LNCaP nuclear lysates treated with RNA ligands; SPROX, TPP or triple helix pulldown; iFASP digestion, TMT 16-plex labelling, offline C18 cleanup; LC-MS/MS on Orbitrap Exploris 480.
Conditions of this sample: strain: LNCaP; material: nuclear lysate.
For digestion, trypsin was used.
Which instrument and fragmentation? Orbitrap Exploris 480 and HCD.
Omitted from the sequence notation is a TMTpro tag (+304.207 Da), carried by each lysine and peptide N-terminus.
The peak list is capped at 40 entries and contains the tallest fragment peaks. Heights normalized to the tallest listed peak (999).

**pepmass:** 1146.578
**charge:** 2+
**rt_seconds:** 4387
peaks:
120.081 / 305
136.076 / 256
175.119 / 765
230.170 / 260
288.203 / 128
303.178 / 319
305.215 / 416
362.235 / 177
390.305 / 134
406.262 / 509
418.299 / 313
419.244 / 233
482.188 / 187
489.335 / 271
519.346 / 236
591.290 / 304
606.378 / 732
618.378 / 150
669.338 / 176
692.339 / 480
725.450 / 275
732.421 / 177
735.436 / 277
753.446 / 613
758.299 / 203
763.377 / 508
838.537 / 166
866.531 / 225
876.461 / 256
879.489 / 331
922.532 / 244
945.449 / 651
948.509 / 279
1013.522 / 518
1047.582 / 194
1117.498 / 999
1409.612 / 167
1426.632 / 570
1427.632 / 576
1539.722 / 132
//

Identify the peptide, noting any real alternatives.
TISFIPPDGDFELMSYR
Posterior probability: 99%

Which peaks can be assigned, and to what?
m/z 120.081: imm(F)
m/z 136.076: imm(Y)
m/z 175.119: y(1)
m/z 305.215: cleaved tag
m/z 406.262: b(1)
m/z 482.188: int PPDGD
m/z 519.346: b(2)
m/z 606.378: b(3)
m/z 669.338: y(5)
m/z 725.450: a(4)
m/z 735.436: b(4)-H2O
m/z 753.446: b(4)
m/z 838.537: a(5)
m/z 866.531: b(5)
m/z 945.449: y(7)
m/z 1117.498: y(9)
m/z 1409.612: y(12)-NH3
m/z 1426.632: y(12)
m/z 1427.632: y(12) iso1
m/z 1539.722: y(13)

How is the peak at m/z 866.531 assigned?
m/z 866.531 is b(5): the first 5 residues (TISFI), charge 1+.

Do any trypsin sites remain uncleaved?
Missed sites: 0.

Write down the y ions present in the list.
y1, y5, y7, y9, y12 and y13.